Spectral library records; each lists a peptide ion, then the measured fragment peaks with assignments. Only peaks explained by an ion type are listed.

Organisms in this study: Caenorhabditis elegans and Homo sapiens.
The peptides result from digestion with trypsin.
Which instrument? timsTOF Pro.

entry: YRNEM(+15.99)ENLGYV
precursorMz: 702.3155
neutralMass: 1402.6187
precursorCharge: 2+
moz: [281.15, 338.17, 451.26, 477.19, 525.23, 563.25, 611.78, 635.27, 710.29, 839.35, 935.37, 953.38, 1038.46, 1048.45, 1066.45, 1095.48, 1106.45, 1123.48]
abundance: [9, 8, 6, 14, 2, 2, 2, 9, 14, 5, 4, 25, 7, 6, 41, 2, 7, 100]
label: ["y2", "y3", "y4", "b7++", "b8-NH3++", "b4", "y10-H2O++", "b10-NH3++", "b5", "b6", "b7-H2O", "b7", "a8", "b8-H2O", "b8", "a9", "b9-NH3", "b9"]
Confidence: 99%